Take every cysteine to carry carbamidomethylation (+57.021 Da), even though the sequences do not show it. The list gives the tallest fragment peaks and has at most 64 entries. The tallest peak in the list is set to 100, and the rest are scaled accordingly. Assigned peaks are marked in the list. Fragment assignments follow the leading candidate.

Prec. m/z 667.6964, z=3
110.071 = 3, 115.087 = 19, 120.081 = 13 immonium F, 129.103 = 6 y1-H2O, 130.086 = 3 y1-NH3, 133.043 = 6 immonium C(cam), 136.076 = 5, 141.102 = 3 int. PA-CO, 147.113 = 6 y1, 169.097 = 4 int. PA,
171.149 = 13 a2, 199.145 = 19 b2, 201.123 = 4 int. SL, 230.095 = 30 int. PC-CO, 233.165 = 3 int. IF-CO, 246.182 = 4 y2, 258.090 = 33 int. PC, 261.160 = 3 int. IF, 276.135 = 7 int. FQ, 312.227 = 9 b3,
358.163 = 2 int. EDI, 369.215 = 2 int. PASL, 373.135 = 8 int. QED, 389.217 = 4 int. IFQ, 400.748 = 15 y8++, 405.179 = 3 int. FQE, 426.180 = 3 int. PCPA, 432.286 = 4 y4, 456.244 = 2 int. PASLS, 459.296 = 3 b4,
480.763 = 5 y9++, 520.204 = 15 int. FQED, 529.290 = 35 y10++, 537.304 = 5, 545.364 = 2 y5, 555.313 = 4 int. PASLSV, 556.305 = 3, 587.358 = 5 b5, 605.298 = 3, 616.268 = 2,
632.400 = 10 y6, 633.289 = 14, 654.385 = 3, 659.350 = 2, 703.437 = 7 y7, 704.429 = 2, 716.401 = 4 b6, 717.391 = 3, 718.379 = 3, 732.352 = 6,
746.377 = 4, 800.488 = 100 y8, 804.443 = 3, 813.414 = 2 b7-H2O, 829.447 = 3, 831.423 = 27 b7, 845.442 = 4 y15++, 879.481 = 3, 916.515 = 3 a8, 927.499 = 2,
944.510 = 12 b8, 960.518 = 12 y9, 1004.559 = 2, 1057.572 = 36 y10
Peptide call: VVIFQEDIPCPASLSVVK
Confidence: 0.99
Modifications: only the fixed ones
Elemental formula: C91H149N21O27S
Calculated monoisotopic mass: 2000.0652 Da
Precursor error: +1.1 ppm
Bonds covered: 15 of 17
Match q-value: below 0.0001

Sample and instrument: Taxon: Mus musculus. The peptides result from digestion with trypsin. The fragmentation method was HCD, and the measurements were made on Orbitrap Exploris 480.